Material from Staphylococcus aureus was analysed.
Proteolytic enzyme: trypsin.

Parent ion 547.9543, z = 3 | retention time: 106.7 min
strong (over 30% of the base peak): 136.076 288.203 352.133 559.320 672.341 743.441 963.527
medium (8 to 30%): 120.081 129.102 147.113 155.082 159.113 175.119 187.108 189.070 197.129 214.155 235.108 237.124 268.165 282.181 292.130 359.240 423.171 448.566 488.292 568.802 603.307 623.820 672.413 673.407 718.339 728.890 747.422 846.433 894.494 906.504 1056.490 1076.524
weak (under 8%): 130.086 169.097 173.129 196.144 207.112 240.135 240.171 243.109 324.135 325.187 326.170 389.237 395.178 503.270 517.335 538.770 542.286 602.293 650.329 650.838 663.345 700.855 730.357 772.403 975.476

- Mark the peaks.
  {"120.081": "F immonium", "129.102": "y1-H2O", "130.086": "y1-NH3", "136.076": "Y immonium", "147.113": "y1", "214.155": "a2", "325.187": "b3-H2O", "326.170": "b3-NH3", "389.237": "y3", "503.270": "y8-NH3++", "517.335": "y4", "568.802": "y9++", "602.293": "b5-H2O", "650.329": "y10++", "700.855": "y11++", "730.357": "b6-H2O", "747.422": "y6", "894.494": "y7"}

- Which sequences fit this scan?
  QLTYNQFTEKLEK
Chance of being right: 0.99
Probable second peptide in the scan: MGYAIAEALR (2+), giving y1 175.119, b2 189.070, y2 288.203, b3 352.133, y3 359.240, b4 423.171, y5 559.320, y7 743.441, y8 906.504, y9 963.527